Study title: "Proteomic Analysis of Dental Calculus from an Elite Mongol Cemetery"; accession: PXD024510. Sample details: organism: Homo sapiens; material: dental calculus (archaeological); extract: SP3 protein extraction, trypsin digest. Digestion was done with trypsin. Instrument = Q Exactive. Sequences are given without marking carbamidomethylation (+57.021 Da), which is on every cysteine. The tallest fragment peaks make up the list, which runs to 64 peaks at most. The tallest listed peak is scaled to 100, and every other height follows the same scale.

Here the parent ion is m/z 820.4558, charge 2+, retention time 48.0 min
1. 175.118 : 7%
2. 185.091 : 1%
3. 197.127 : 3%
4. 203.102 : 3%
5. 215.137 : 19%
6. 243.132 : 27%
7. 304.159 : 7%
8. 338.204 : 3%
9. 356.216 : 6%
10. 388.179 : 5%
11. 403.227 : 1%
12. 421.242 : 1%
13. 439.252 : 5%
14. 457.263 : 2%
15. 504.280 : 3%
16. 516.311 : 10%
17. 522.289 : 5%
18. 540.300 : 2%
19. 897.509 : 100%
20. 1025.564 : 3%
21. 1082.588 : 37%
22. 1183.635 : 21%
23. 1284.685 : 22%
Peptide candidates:
* ELLTTGQPNAVLVER: high
Modified residues: none
Theoretical neutral mass: 1638.8941 Da
Precursor error: +1.8 ppm
Backbone bonds with an ion: 10 of 14
Neutral mass: 1638.897 Da
Stretches of unproven order: E1-L2, P8-V11
Ion assignments:
175.118  y1 +R
304.159  y2 +E
403.227  y3 +V
516.311  y4 +L
897.509  y8
1025.564  y9 +Q
1082.588  y10 +G
1183.635  y11 +T
1284.685  y12 +T
243.132  b2 +EL
356.216  b3 +L
457.263  b4 +T
504.280  y9-H2O++
338.204  b3-H2O
439.252  b4-H2O
540.300  b5-H2O
215.137  a2
185.091  internal TT-H2O
203.102  internal TT
388.179  internal TTGQ